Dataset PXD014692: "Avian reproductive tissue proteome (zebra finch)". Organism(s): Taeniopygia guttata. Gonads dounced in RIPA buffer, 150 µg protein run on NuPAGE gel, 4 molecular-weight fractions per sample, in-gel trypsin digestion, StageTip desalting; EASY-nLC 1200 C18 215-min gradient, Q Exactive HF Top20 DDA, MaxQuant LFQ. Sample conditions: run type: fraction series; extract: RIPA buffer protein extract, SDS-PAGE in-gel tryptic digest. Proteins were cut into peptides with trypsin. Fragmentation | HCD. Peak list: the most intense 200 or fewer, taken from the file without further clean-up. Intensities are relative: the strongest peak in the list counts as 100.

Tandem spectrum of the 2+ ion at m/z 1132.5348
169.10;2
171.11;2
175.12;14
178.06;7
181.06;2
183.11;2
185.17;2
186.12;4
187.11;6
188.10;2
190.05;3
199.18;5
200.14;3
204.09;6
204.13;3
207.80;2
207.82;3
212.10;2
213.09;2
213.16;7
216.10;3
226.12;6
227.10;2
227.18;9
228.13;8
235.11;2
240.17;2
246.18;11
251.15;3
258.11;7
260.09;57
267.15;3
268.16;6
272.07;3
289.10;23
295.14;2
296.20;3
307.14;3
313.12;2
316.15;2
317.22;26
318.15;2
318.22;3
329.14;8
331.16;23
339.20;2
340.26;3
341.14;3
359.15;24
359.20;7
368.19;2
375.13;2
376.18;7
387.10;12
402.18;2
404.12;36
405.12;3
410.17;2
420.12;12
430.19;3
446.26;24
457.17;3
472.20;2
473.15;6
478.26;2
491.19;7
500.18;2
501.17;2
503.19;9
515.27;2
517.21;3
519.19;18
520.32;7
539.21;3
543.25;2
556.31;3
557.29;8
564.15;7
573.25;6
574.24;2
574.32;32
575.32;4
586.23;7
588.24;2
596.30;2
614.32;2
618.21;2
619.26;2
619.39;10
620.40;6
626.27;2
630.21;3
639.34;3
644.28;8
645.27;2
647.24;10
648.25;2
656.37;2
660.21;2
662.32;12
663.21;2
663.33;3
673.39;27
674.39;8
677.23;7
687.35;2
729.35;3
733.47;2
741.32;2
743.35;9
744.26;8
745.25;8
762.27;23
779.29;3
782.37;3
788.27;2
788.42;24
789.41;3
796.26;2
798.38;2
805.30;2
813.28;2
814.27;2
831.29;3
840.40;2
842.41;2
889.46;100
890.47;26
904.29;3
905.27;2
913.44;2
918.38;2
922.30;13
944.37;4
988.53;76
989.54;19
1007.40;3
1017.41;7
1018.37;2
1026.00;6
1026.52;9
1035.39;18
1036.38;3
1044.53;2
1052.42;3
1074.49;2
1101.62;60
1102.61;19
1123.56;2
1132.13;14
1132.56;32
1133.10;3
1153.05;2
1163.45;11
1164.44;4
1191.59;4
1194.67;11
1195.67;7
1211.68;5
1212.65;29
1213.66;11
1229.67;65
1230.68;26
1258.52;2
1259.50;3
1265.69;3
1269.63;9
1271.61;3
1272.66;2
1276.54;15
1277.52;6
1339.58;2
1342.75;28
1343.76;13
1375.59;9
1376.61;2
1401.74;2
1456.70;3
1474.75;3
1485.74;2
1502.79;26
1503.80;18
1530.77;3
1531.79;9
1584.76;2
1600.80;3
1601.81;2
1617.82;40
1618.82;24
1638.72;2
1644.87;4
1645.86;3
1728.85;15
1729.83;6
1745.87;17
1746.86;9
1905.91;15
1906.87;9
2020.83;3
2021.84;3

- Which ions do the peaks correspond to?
  y2 +VK at 246.18, y3 +A at 317.22, y4 +E at 446.26, y5 +Q at 574.32, y6 +V at 673.39, y7 +D at 788.42, y8 +T at 889.46, y9 +V at 988.53, y10 +L at 1101.62, y11 +Q at 1229.67, y12 +I at 1342.75, y13 +C[+57.0215] at 1502.79, y14 +D at 1617.82, y15 +Q at 1745.87, y16 +C[+57.0215] at 1905.91, b3 +SGD at 260.09, b4 +V at 359.15, b5 +C[+57.0215] at 519.19, b6 +Q at 647.24, b7 +D at 762.27, b8 +C[+57.0215] at 922.30, b9 +I at 1035.39, b10 +Q at 1163.45, b11 +L at 1276.54, b12 +V at 1375.59, y5-H2O at 556.31, y5-NH3 at 557.29, y6-NH3 at 656.37, y11-NH3 at 1212.65, y15-NH3 at 1728.85, b4-H2O at 341.14, b5-H2O at 501.17, b7-H2O at 744.26, b7-NH3 at 745.25, b8-H2O at 904.29, b11-H2O at 1258.52, b11-NH3 at 1259.50, a4 at 331.16, a5 at 491.19, a9 at 1007.40, AV internal at 171.11, LV-CO internal at 185.17, VQ-CO internal at 200.14, LV internal at 213.16, VQ internal at 228.13, QE internal at 258.11, C[+57.0215]Q internal at 289.10, VTD internal at 316.15, QEA internal at 329.14, DVC[+57.0215] internal at 375.13, C[+57.0215]IQ internal at 402.18, C[+57.0215]QD internal at 404.12, QDC[+57.0215]I internal at 517.21, C[+57.0215]QDC[+57.0215] internal at 564.15, y3 isotope at 318.22, y5 isotope at 575.32, b6 isotope at 648.25, y6 isotope at 674.39, y8 isotope at 890.47, y9 isotope at 989.54, b9 isotope at 1036.38, y10 isotope at 1102.61, b10 isotope at 1164.44, y11-NH3 isotope at 1213.66, y11 isotope at 1230.68, y12 isotope at 1343.76, y13 isotope at 1503.80, y14 isotope at 1618.82

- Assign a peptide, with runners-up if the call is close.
  SGDVC[+57.0215]QDC[+57.0215]IQLVTDVQEAVK (near certain)